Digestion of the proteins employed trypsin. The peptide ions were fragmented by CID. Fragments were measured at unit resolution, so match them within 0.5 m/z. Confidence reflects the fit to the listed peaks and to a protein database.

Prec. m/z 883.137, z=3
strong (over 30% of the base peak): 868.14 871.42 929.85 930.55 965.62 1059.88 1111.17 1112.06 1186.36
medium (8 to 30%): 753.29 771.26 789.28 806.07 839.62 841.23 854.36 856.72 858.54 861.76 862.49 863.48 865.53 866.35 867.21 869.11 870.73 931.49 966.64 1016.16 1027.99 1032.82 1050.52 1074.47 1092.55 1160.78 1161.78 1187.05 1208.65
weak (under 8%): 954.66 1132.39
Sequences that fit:
1. LTLVCSTAPGPLELDLTGDLESFKK - probable
PTMs: none
Stretches of unproven order: L1-L3, P9-F23
Annotated peaks: 789.28 b8, 929.85 y17^2+, 965.62 y18^2+, 1016.16 y19^2+, 1059.88 y20^2+, 1111.17 y21^2+, 1160.78 y22^2+, 1187.05 b23^2+